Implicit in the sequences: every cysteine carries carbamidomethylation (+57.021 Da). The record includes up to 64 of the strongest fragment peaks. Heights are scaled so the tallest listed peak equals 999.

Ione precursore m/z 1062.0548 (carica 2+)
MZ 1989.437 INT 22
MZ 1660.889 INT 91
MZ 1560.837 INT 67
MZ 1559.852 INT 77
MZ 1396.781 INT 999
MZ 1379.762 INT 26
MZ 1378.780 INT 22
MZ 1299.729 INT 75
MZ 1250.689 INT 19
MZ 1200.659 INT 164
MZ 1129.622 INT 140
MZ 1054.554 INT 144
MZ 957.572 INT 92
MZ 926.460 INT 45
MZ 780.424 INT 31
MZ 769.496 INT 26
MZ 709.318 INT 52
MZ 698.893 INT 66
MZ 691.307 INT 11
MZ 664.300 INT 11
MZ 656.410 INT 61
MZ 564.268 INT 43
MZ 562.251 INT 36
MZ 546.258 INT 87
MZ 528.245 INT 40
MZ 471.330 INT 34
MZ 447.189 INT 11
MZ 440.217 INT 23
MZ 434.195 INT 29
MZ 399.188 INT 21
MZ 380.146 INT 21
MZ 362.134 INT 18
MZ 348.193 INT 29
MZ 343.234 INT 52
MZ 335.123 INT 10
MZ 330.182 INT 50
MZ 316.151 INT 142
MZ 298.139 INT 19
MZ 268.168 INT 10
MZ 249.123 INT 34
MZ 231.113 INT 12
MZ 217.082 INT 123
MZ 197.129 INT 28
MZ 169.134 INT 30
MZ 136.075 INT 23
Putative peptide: SEVFTYPVAGDSTLGQKPVK, 0.99
Mods: none
Formula: C96H151N23O31
Monoisotopic mass: 2122.0946 Da
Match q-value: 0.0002
Protein match: Nucleolar protein 58 (LOC113501219, A0A7E5WD37)
Neutral mass: 2122.095 Da
Order not shown by the fragments: S1-E2, G10-D11, S12-T13, G15-Q16, P18-K20
Ion assignments:
MZ 1989.437 INT 22 [?]
MZ 1660.889 INT 91 [y_16]
MZ 1560.837 INT 67 [?]
MZ 1559.852 INT 77 [y_15]
MZ 1396.781 INT 999 [y_14]
MZ 1379.762 INT 26 [y_14-NH3]
MZ 1378.780 INT 22 [y_14-H2O]
MZ 1299.729 INT 75 [y_13]
MZ 1250.689 INT 19 [?]
MZ 1200.659 INT 164 [y_12]
MZ 1129.622 INT 140 [y_11]
MZ 1054.554 INT 144 [?]
MZ 957.572 INT 92 [y_9]
MZ 926.460 INT 45 [?]
MZ 780.424 INT 31 [y_15++]
MZ 769.496 INT 26 [y_7]
MZ 709.318 INT 52 [b_6-H2O]
MZ 698.893 INT 66 [y_14++]
MZ 691.307 INT 11 [?]
MZ 664.300 INT 11 [?]
MZ 656.410 INT 61 [y_6]
MZ 564.268 INT 43 [b_5]
MZ 562.251 INT 36 [?]
MZ 546.258 INT 87 [b_5-H2O]
MZ 528.245 INT 40 [?]
MZ 471.330 INT 34 [y_4]
MZ 447.189 INT 11 [?]
MZ 440.217 INT 23 [internal-PVAGD]
MZ 434.195 INT 29 [?]
MZ 399.188 INT 21 [?]
MZ 380.146 INT 21 [?]
MZ 362.134 INT 18 [?]
MZ 348.193 INT 29 [internal-VFT]
MZ 343.234 INT 52 [y_3]
MZ 335.123 INT 10 [?]
MZ 330.182 INT 50 [internal-VFT-H2O]
MZ 316.151 INT 142 [b_3]
MZ 298.139 INT 19 [b_3-H2O]
MZ 268.168 INT 10 [internal-PVA]
MZ 249.123 INT 34 [internal-FT]
MZ 231.113 INT 12 [internal-FT-H2O]
MZ 217.082 INT 123 [b_2]
MZ 197.129 INT 28 [internal-PV]
MZ 169.134 INT 30 [internal-PV-CO]
MZ 136.075 INT 23 [Imm-Y]

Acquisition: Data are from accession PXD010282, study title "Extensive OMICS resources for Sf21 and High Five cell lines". Species listed for the study: Spodoptera frugiperda and Trichoplusia ni. Conditions of this sample: strain: High Five; material: cells; extract: tryptic peptides, high pH reversed-phase prefractionated; method: MaxQuant Andromeda peak list, HCD FTMS. Protein digestion was performed with trypsin. Charge deconvolution was applied to those fragments whose charge was readable.